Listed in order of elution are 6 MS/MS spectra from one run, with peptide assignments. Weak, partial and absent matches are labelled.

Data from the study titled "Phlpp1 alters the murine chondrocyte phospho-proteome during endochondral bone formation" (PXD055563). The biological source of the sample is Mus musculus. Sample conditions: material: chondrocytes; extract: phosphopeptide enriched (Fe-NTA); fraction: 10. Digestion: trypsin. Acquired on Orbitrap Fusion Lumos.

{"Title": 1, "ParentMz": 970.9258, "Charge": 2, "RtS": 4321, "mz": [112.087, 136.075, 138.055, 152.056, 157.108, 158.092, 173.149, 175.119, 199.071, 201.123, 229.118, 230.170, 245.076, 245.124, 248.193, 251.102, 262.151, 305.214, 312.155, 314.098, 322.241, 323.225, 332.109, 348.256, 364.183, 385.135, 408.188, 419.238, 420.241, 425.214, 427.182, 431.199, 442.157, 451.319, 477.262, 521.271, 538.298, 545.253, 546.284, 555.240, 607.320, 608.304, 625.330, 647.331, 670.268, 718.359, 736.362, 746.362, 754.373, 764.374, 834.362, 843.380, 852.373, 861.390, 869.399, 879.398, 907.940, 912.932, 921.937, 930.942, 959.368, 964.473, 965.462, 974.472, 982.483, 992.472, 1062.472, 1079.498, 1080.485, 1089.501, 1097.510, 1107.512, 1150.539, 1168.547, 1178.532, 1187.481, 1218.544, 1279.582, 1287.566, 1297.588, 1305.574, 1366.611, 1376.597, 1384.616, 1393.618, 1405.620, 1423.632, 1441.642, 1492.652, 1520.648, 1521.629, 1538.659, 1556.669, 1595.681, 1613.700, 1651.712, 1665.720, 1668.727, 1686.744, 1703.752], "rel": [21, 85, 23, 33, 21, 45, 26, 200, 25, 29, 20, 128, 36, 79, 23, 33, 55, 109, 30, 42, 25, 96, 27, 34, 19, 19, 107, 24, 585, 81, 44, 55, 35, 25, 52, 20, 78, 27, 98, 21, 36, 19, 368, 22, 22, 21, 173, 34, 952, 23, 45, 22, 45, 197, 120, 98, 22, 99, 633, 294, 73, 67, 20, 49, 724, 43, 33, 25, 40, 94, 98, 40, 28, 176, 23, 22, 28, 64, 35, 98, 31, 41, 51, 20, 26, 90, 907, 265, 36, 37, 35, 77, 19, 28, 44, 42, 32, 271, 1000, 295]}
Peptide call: (+304.21)-N(+0.98)GS(+79.97)EADIDESLYSR (confidence 90%)
Protein match: Ubiquitin-like modifier-activating enzyme 1 (Uba1, Q02053)
Order taken from the database: none
Peak assignments: 112.087 is imm. R-NH3, 136.075 is imm. Y, 157.108 is y1-H2O, 158.092 is y1-NH3, 175.119 is y1, 201.123 is internal SL, 229.118 is internal DI, 245.076 is internal DE, 245.124 is y2-NH3, 251.102 is internal YS, 262.151 is y2, 305.214 is intact tag, 314.098 is internal DES-H2O, 332.109 is internal DES, 408.188 is y3-NH3, 420.241 is b1, 425.214 is y3, 477.262 is b2, 521.271 is y4-NH3, 538.298 is y4, 546.284 is b3-H3PO4, 607.320 is y5-H2O, 608.304 is y5-NH3, 625.330 is y5, 736.362 is y6-H2O, 746.362 is b5-H3PO4, 754.373 is y6, 852.373 is y7-NH3, 861.390 is b6-H3PO4, 869.399 is y7, 921.937 is precursor-H3PO4(2+), 959.368 is b6, 964.473 is y8-H2O, 965.462 is y8-NH3, 974.472 is b7-H3PO4, 982.483 is y8, 1079.498 is y9-H2O, 1080.485 is y9-NH3, 1089.501 is b8-H3PO4, 1097.510 is y9, 1150.539 is y10-H2O, 1168.547 is y10, 1187.481 is b8, 1218.544 is b9-H3PO4, 1279.582 is y11-H2O, 1297.588 is y11, 1305.574 is b10-H3PO4, 1366.611 is y12-H3PO4, 1423.632 is y13-H3PO4

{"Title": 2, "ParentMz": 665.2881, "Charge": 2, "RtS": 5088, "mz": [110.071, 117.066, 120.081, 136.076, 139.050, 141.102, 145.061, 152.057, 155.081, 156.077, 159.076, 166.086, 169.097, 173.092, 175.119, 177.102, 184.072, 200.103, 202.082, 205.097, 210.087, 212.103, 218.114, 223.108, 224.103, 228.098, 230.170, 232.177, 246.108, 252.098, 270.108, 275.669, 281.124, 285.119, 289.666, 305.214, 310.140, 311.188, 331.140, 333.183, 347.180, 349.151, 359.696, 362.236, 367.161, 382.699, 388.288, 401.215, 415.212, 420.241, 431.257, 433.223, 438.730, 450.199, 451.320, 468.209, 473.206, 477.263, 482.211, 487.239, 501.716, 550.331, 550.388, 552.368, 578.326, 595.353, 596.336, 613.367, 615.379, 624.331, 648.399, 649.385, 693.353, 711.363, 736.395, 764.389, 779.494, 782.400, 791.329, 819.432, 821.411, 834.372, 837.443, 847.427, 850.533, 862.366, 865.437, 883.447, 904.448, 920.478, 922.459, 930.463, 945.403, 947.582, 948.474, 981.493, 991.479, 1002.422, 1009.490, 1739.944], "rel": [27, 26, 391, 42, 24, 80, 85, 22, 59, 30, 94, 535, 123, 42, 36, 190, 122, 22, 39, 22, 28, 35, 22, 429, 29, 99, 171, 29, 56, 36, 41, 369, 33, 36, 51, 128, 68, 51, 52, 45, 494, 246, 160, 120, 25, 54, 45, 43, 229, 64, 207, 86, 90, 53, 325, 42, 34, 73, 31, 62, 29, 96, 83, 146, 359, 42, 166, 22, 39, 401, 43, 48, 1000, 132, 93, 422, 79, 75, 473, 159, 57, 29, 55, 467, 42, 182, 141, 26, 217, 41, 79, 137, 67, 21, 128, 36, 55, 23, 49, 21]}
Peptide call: (+304.21)-GS(+79.97)FDATGSGF (confidence 99%)
Protein match: Plectin (Plec, Q9QXS1)
Order taken from the database: S2-D4
Peak assignments: 117.066 is internal GS-CO, 120.081 is imm. F, 145.061 is internal GS, 155.081 is internal AT-H2O, 159.076 is internal TG, 166.086 is y1, 173.092 is internal AT, 184.072 is internal GSG-H2O, 202.082 is internal GSG, 205.097 is y2-H2O, 223.108 is y2, 228.098 is internal TGS-H2O, 246.108 is internal TGS, 305.214 is intact tag, 310.140 is y3, 349.151 is y4-H2O, 362.236 is b1, 367.161 is y4, 431.257 is b2-H3PO4, 450.199 is y5-H2O, 468.209 is y5, 578.326 is b3-H3PO4, 693.353 is b4-H3PO4, 764.389 is b5-H3PO4, 791.329 is b4, 834.372 is a5, 862.366 is b5, 865.437 is b6-H3PO4, 922.459 is b7-H3PO4, 945.403 is b6-H2O, 1002.422 is b7-H2O, 1009.490 is b8-H3PO4

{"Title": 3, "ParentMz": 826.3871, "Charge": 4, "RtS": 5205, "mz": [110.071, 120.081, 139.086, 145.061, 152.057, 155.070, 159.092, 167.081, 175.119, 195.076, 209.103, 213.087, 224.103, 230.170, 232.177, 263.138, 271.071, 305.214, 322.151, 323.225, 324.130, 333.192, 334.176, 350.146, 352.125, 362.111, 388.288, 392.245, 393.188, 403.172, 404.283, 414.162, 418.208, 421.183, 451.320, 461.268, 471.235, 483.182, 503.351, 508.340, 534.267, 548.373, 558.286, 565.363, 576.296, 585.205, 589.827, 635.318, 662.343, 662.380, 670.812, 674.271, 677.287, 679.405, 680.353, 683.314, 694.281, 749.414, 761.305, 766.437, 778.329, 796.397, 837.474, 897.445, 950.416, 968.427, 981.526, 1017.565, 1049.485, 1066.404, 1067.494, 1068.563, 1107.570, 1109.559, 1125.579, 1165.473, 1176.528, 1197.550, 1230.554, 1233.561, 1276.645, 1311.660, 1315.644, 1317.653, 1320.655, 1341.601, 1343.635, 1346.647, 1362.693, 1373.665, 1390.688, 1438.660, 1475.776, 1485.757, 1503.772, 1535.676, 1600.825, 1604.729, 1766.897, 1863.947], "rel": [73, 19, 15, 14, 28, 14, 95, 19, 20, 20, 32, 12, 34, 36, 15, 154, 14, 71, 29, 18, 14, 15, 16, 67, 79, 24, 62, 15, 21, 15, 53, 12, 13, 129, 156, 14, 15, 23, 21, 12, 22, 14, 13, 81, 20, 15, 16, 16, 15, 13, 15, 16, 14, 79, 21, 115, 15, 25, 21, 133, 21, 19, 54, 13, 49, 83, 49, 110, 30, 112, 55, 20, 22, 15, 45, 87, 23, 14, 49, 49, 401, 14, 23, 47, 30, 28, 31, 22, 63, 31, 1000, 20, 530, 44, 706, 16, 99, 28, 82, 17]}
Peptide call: (+304.21)-VVGGREN(+0.98)GS(+79.97)DNLPPSPGSGDQTLPDHAPF (confidence 90%)
Protein match: Tumor protein D54 (Tpd52l2, Q9CYZ2)
Order taken from the database: G3-N7, G8-S15, G17-S18, G19-Q21, P24-D25, P28-F29
Peak assignments: 110.071 is imm. H, 120.081 is imm. F, 263.138 is y2, 305.214 is intact tag, 334.176 is y3, 404.283 is b1, 471.235 is y4, 503.351 is b2, 683.314 is y6, 796.397 is y7, 897.445 is y8, 1017.565 is b7, 1197.550 is y11, 1341.601 is y13, 1438.660 is y14, 1485.757 is b12-H3PO4, 1604.729 is y16-H2O, 1766.897 is b15-H3PO4, 1863.947 is b16-H3PO4

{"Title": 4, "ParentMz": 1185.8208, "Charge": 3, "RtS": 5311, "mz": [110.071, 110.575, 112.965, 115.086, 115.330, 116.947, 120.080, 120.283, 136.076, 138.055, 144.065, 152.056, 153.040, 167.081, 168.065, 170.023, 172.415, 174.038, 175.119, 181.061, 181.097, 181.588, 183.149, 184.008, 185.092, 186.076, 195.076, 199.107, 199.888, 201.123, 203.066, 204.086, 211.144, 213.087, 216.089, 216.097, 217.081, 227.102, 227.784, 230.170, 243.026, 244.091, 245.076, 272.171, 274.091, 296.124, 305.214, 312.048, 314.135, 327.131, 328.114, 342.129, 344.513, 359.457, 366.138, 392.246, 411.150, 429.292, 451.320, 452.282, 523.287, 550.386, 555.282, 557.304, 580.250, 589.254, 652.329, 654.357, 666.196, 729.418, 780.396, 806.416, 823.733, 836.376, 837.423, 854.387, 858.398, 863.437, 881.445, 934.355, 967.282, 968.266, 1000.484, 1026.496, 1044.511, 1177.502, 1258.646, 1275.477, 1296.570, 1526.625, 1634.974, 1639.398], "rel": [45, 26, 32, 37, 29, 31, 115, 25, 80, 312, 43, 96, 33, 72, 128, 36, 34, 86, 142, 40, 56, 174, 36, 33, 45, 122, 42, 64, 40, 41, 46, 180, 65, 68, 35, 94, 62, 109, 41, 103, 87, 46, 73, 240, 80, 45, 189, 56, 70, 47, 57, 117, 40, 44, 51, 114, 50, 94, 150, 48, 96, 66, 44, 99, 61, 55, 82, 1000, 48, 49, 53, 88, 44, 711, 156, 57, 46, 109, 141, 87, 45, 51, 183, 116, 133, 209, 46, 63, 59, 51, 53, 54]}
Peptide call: (+304.21)-SMES(+79.97)DPEDFSDETNTETLYGTS(+79.97)PPSTPR selected as M+1 (confidence 75%); (+304.21)-SMES(+79.97)DPEDFSDETNTETLYGT(+79.97)SPPSTPR selected as M+1 (confidence 10%)
Too few site-determining ions to place the modification firmly.
Peak assignments for the leading candidate: 120.080 is imm. F, 136.076 is imm. Y, 175.119 is y1, 272.171 is y2, 305.214 is intact tag, 342.129 is internal DPE, 392.246 is b1, 523.287 is b2, 557.304 is y5, 652.329 is b3, 654.357 is y6, 836.376 is b5-H3PO4, 881.445 is y9-H3PO4, 934.355 is b5, 1044.511 is y10-H3PO4, 1177.502 is b8-H3PO4, 1258.646 is y12-H3PO4, 1275.477 is b8, 1526.625 is b11-H3PO4

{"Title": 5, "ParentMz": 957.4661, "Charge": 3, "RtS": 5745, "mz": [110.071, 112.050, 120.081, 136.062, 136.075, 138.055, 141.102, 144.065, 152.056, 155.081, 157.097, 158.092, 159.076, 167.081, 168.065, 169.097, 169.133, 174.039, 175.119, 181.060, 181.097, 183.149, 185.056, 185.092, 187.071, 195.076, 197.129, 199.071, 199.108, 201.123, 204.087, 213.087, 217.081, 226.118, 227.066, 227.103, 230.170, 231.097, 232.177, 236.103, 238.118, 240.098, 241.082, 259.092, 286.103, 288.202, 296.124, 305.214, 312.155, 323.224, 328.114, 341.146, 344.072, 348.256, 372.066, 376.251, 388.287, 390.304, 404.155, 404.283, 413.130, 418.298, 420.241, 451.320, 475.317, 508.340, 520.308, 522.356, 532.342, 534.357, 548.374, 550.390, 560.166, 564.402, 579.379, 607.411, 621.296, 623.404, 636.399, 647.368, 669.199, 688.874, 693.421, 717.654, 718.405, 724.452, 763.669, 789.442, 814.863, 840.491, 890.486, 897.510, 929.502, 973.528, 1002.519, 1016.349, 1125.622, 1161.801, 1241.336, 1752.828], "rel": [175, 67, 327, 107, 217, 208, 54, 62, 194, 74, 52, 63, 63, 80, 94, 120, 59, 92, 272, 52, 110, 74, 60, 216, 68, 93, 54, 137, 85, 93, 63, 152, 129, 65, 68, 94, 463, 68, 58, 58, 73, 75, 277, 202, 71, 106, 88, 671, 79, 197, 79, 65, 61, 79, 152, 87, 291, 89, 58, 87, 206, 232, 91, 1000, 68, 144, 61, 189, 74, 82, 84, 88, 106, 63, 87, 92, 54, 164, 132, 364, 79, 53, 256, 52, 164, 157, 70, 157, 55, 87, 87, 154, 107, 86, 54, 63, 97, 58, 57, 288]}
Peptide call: (+304.21)-IGGDAATT(+79.97)VNNN(+0.98)TPDFGFGGQK(+304.21) (confidence 40%); (+304.21)-IGGDAATT(+79.97)VNN(+0.98)NTPDFGFGGQK(+304.21) (confidence 25%); (+304.21)-IGGDAATT(+79.97)VN(+0.98)NNTPDFGFGGQK(+304.21) (confidence 25%)
Protein match: Far upstream element-binding protein 2 (Khsrp, Q3U0V1)
Peak assignments for the leading candidate: 120.081 is imm. F, 305.214 is intact tag, 390.304 is a1, 418.298 is b1, 451.320 is y1, 475.317 is b2, 532.342 is b3, 579.379 is y2, 636.399 is y3, 647.368 is b4, 693.421 is y4, 718.405 is b5, 789.442 is b6, 840.491 is y5, 890.486 is b7, 897.510 is y6, 973.528 is b8-H3PO4

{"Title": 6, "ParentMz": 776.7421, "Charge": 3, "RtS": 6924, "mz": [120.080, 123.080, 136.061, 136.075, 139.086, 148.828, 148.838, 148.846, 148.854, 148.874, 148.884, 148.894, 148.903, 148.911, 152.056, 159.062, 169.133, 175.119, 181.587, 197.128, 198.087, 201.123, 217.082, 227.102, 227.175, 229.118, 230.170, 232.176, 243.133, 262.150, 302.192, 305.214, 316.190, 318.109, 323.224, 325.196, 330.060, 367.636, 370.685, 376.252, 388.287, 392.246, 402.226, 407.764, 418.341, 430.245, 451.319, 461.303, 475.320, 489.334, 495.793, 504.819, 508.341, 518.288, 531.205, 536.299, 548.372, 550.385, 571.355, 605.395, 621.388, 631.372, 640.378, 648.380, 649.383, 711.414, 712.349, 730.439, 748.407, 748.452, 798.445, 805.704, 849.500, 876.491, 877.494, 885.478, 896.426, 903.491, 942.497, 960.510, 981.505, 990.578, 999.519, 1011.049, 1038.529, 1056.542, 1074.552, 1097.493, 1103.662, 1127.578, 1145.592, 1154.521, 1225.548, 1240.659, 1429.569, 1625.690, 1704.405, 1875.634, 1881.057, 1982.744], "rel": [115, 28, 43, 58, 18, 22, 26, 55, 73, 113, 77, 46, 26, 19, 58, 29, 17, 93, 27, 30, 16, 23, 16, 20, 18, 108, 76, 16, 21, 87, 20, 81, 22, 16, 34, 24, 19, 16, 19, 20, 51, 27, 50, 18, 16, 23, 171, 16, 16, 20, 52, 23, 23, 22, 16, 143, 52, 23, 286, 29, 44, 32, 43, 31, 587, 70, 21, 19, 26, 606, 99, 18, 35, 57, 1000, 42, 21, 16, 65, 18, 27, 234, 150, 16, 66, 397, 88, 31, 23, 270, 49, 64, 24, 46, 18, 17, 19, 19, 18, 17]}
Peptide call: (+304.21)-SGSIVELLAGGGSSC(+47.98)SPVLSR (confidence 85%)
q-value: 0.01
Protein match: Huntingtin (Htt, P42859)
Order taken from the database: G2-S3, A9-G10, G11-S16, P17-L19
Peak assignments: 169.133 is internal PV-CO, 175.119 is y1, 197.128 is internal PV, 201.123 is internal SI, 227.175 is internal LL, 229.118 is internal VE, 243.133 is internal EL, 262.150 is y2, 305.214 is intact tag, 392.246 is b1, 518.288 is b3-H2O, 536.299 is b3, 571.355 is y5, 621.388 is a4, 631.372 is b4-H2O, 640.378 is y6-H2O, 649.383 is b4, 730.439 is b5-H2O, 748.452 is b5, 849.500 is a6, 877.494 is b6, 990.578 is b7, 1097.493 is y11, 1103.662 is b8, 1225.548 is y13